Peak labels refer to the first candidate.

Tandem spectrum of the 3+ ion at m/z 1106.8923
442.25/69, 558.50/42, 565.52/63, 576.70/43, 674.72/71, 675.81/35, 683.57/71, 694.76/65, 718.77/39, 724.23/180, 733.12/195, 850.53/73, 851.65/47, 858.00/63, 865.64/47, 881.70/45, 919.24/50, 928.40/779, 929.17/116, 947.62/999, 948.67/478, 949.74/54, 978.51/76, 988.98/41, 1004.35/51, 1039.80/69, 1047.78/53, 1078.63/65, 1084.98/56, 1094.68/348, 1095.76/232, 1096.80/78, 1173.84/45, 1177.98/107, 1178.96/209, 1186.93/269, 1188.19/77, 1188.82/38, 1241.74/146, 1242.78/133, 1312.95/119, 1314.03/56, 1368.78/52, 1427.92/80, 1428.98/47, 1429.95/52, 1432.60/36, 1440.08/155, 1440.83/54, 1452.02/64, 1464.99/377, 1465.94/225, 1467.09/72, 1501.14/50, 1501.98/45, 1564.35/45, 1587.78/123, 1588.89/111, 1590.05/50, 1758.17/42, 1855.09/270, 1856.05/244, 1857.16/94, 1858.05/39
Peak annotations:
947.62 y9
928.40 y17(2+)
948.67 y9 M+1
1464.99 b14
1094.68 y10
1855.09 y17
1186.93 b22(2+)
1856.05 y17 M+1
1095.76 y10 M+1
1465.94 b14 M+1
733.12 b14(2+)
724.23 b14-H2O(2+)
1241.74 y11
1242.78 y11 M+1
1587.78 y14
1312.95 y12
1588.89 y14 M+1
1177.98 b22-H2O(2+)
1427.92 y13
978.51 b9
850.53 y8
683.57 b13(2+)
1039.80 b20(2+)
442.25 b4
565.52 y5
1314.03 y12 M+1
1368.78 b26-H2O(2+)
1004.35 b19(2+)
1501.14 b28(2+)
851.65 y8 M+1
1428.98 y13 M+1
865.64 b8
1758.17 y16
Possible sequences:
* LGRDPPTQLTANTVPAVC[Carbamidomethyl]DAFFPGVEFVGSR [99%]
Modified residues: carbamidomethylation on C18 | Theoretical neutral mass: 3317.6503 Da | Precursor error: +1.4 ppm | Explained intensity: 76% | Bonds covered: 15 of 30 | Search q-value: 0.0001 | Protein: REH2-associated factor 2 (H2F2, Q584U2) | Protein positions: 119-149 | Species: Trypanosoma brucei | Neutral mass: 3317.655 Da

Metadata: Derived from Trypanosoma brucei brucei TREU927. Sample conditions: strain: TREU927; material: affinity-purified mitoribosomal small subunit assembly intermediate. The proteins underwent trypsin digestion. The instrument was LTQ Orbitrap Elite. Fragment m/z values are accurate only to about 0.5.